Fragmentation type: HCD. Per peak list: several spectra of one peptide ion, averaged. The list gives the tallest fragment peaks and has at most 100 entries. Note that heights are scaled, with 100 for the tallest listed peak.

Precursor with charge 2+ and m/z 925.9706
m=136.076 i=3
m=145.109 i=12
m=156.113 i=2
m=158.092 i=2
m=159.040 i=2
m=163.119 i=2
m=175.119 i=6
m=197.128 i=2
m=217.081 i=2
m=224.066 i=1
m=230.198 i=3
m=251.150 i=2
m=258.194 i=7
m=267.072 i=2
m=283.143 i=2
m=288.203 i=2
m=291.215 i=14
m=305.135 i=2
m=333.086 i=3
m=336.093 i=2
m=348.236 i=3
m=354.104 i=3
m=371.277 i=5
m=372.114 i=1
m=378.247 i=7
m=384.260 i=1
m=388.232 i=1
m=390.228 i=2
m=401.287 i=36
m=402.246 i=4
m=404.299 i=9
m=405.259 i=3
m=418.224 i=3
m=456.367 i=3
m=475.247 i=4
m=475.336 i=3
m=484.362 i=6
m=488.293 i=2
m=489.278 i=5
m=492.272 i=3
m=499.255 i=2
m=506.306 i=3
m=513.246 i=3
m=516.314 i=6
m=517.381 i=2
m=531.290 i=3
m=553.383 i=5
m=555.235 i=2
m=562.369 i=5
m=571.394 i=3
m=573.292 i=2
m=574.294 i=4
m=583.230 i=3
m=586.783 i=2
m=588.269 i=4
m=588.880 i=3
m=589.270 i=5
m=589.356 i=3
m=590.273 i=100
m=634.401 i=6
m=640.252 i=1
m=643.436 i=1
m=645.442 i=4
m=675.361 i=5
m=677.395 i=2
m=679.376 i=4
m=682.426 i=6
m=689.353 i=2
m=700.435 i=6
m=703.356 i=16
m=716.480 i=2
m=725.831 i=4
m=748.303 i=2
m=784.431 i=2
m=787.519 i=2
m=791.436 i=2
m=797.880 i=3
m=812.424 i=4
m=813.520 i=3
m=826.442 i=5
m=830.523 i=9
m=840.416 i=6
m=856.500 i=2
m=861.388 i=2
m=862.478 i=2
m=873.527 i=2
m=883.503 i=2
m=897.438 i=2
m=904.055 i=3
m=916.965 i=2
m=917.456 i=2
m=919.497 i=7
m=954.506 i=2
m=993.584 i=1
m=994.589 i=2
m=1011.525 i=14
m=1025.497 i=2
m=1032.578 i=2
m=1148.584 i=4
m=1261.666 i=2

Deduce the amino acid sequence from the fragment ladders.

The neutral mass is 1849.927 Da for the 2+ precursor at m/z 925.9706.

y ladder as read from the C-terminus, with water plus a proton (19.018) as the base:
y1 175.119: +156.101 = R
y2 288.203: +113.084 = L/I
y3 401.287: +113.084 = L/I
y4 516.314: +115.027 = D
y5 679.376: +163.062 = Y
y6 826.442: +147.066 = F
y7 954.506: +128.064 = Q
y8 1011.525: +57.019 = G
y9 1148.584: +137.059 = H
y10 1261.666: +113.082 = L/I
MH+ minus the last y ion: 589.27 = a gap (residues unknown)

Reading the b ions from the N-terminus, with a proton (1.007) as the start:
b1 258.194: +257.187 = L/I with the terminal +144.10
b? 418.224: +160.030 = a gap (could be C + G, in either order)
b? 475.247: +57.023 = G
b? 590.273: +115.026 = D
b? 703.356: +113.083 = L/I
b? 840.416: +137.060 = H
b? 897.438: +57.022 = G
b? 1025.497: +128.059 = Q

Result: [iTRAQ4plex]-L{160.030}GDLHGQFYDLLR, incomplete where a mass is shown. Read L as L or I.

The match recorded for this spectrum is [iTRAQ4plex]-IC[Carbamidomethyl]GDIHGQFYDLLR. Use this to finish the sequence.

The gap of 160.030 is C[Carbamidomethyl], calculated 160.031.
Whole peptide: calculated 1849.927 Da, measured 1849.927.

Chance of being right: 99%
Assigned peaks: 136.076 (imm Y) | 145.109 (whole tag) | 158.092 (y1-NH3) | 175.119 (y1) | 230.198 (a1) | 251.150 (internal-IH) | 258.194 (b1) | 288.203 (y2) | 333.086 (internal-C[Carbamidomethyl]GD) | 384.260 (y3-NH3) | 390.228 (a2) | 401.287 (y3) | 418.224 (b2) | 475.247 (b3) | 513.246 (b8++) | 516.314 (y4) | 586.783 (b9++) | 590.273 (b4) | 675.361 (a5) | 679.376 (y5) | 703.356 (b5) | 725.831 (b11++) | 812.424 (a6) | 826.442 (y6) | 840.416 (b6) | 897.438 (b7) | 916.965 (precursor-H2O++) | 917.456 (precursor-NH3++) | 954.506 (y7) | 1011.525 (y8) | 1025.497 (b8) | 1148.584 (y9) | 1261.666 (y10)